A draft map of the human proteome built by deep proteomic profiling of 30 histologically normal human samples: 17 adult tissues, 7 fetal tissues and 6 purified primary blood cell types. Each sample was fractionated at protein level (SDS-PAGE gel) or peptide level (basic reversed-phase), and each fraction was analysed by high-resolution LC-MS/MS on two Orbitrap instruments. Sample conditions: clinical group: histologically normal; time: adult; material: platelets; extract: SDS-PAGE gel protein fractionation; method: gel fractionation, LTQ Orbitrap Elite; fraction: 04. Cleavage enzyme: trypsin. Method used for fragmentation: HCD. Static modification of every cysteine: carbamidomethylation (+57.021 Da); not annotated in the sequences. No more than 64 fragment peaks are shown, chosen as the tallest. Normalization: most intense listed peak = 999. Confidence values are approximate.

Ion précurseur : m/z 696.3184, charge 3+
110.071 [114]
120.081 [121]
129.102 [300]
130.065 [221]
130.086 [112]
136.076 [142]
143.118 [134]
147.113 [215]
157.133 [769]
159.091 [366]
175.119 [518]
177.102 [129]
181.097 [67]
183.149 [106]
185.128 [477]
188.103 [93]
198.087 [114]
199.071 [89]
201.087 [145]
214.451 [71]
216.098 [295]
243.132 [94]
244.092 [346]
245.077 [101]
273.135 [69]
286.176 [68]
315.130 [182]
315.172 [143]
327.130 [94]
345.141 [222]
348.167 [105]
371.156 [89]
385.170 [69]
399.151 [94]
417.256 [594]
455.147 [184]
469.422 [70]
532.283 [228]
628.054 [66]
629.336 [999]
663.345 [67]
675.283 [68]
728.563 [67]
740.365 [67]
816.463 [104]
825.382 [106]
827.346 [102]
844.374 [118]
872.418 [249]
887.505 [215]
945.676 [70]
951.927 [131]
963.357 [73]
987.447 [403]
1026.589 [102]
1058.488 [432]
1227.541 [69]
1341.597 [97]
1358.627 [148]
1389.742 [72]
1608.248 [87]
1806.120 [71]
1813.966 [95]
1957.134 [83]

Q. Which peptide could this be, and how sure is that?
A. ALTNEAENWADNEPN[Deamidated]NKR
Conf.: good
Alternatives: nothing close

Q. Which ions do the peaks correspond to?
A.
629.336,y5
157.133,a2
417.256,y3
175.119,y1
185.128,b2
1058.488,y9
987.447,y8
159.091,imm. W
244.092,internal NE
216.098,internal TN
872.418,y7
532.283,y4
345.141,internal TNE
315.130,internal NEA
201.087,internal EA
315.172,y5 2+
844.374,y14 2+
198.087,internal TN-H2O
327.130,internal PN[Deamidated]N
188.103,internal TN-CO
1227.541,y10-NH3
286.176,b3
740.365,y6-H2O

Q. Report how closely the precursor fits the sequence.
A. Calculation gives m/z 696.3190, hence an error of -0.9 ppm.

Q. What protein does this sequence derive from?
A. P-selectin (SELP, P16109), residues 109 to 126.

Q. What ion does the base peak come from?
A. You are looking at y5 at m/z 629.336, which corresponds to the last 5 residues (PNNKR), charge 1+.